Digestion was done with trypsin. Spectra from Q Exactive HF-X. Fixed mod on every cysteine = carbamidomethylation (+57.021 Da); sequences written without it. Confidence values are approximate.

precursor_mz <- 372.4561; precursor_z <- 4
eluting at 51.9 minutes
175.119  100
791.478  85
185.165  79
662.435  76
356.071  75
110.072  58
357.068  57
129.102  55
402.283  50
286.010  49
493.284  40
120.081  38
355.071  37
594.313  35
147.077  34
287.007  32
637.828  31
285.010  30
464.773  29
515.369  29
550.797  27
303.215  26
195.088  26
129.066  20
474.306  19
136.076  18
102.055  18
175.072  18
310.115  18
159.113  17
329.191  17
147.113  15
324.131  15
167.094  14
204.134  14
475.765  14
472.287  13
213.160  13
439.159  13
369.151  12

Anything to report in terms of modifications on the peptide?
No modifications to list.

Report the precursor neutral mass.
By the relation M = (m/z − 1.00728) × 4, M is 1485.795 Da.

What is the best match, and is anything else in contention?
1) LVSSDGHEFIVKR, firm

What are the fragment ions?
imm. E (102.055); imm. H (110.072); imm. F (120.081); internal-SS-28 (147.077); internal-GH-28 (167.094); internal-SS (175.072); y1 (175.119); a2 (185.165); internal-GH (195.088); b2 (213.160); y2 (303.215); internal-DGH (310.115); internal-GHE (324.131); y8^3 (329.191); y3 (402.283); internal-DGHE (439.159); y7^2 (464.773); y8^2 (493.284); y4 (515.369); y9^2 (550.797); y10^2 (594.313); y11^2 (637.828); y5 (662.435); y6 (791.478)